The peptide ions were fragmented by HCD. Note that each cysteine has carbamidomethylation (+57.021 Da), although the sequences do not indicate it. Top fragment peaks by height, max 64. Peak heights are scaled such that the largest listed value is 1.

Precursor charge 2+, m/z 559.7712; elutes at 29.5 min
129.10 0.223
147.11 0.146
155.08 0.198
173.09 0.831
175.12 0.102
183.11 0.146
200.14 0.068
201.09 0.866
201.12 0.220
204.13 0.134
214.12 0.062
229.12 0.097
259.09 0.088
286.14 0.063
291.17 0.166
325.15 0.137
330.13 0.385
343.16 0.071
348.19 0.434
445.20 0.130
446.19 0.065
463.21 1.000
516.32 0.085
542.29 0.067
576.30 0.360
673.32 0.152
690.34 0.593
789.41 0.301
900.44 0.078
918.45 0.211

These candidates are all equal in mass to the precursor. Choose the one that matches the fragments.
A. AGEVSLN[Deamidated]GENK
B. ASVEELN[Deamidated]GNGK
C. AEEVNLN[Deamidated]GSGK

Chosen: C (AEEVNLN[Deamidated]GSGK). b and y ions matched: 1 for A, 2 for B and 11 for C.

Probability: 99%
What each peak is: 129.10 y1-H2O, 147.11 y1, 173.09 a2, 201.09 b2, 201.12 EV-CO internal, 204.13 y2, 214.12 VN internal, 229.12 EV internal, 259.09 EE internal, 286.14 LN[Deamidated]G internal, 291.17 y3, 325.15 EVN-H2O internal, 330.13 b3, 343.16 EVN internal, 348.19 y4, 445.20 y5-H2O, 446.19 y5-NH3, 463.21 y5, 576.30 y6, 673.32 y7-NH3, 690.34 y7, 789.41 y8, 900.44 y9-H2O, 918.45 y9